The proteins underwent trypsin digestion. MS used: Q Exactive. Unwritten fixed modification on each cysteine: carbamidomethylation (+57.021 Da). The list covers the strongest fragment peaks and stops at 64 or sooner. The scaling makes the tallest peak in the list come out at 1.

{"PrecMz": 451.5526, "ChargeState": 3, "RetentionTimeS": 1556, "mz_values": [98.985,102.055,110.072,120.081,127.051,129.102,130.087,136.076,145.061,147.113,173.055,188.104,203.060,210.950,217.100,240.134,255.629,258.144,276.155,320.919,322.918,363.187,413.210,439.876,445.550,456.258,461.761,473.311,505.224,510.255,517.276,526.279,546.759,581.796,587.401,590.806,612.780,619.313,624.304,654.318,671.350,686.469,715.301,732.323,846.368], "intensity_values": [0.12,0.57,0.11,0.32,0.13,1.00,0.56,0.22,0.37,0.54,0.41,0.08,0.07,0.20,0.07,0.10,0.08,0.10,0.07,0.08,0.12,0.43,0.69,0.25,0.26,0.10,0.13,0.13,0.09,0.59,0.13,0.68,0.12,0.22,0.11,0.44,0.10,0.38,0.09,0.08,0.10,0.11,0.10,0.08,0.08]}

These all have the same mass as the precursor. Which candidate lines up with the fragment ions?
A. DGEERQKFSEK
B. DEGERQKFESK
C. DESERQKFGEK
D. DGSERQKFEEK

Answer: A (DGEERQKFSEK).

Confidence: high
Fragment assignments: 147.113: y1, 276.155: y2, 363.187: y3, 510.255: y4, 255.629: y4 2+, 461.761: y7 2+, 526.279: y8 2+, 590.806: y9 2+, 619.313: y10 2+, 413.210: y10 3+, 173.055: b2, 715.301: b6, 129.102: y1-H2O, 130.087: y1-NH3, 258.144: y2-H2O, 517.276: y8-H2O 2+, 581.796: y9-H2O 2+, 145.061: a2, 445.550: precursor-H2O 3+, 102.055: immonium E, 120.081: immonium F